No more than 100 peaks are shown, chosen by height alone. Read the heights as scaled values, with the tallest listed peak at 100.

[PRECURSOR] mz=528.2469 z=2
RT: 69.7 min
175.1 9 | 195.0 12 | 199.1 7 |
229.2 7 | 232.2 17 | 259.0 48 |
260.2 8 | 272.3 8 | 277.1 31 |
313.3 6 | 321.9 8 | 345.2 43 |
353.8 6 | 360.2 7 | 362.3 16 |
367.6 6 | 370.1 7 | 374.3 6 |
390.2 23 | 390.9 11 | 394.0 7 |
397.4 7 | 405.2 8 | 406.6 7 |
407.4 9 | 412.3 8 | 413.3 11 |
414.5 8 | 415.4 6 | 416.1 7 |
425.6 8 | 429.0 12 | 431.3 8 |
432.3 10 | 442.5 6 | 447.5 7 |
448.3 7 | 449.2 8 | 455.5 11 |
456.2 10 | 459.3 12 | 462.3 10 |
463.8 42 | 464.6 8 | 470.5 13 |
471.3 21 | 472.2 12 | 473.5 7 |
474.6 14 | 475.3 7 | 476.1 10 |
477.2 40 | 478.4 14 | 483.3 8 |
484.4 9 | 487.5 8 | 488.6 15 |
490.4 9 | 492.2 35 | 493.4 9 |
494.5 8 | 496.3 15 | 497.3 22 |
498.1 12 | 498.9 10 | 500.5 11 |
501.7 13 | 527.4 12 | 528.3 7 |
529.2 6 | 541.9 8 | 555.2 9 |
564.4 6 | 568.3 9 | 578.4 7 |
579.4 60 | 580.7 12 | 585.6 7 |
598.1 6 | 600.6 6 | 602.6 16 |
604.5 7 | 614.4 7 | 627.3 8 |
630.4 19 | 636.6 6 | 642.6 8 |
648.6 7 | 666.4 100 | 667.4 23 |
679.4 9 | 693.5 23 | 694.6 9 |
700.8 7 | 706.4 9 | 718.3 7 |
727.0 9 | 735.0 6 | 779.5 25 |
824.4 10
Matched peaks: y1 (175.1); y2 (232.2); b2-H2O (259.0); b2 (277.1); y3 (345.2); b3 (390.2); a4 (449.2); y8²⁺ (463.8); y4-NH3 (475.3); b4 (477.2); b4 isotope (478.4); y4 (492.2); b5 (564.4); y5 (579.4); y6 (666.4); y6 isotope (667.4); y7 (779.5); b7 (824.4)
Top candidate: (ac)-SM(ox)ISSM(ox)LGR (confidence 0.99)
Theoretical neutral mass: 1054.4787 Da
Error: +0.5 ppm
Intensity explained: 41%
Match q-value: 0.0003
Order not fixed by the main ion series: none

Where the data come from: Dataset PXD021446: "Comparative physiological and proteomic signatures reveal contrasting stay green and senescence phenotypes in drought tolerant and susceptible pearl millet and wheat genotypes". Organisms in this study: Triticum aestivum and [Pennisetum] glaucum subsp. monodii. The proteins underwent trypsin digestion. The instrument was LTQ Orbitrap Elite, and the fragmentation method was CID. Expect fragment mass errors of up to 0.5 m/z.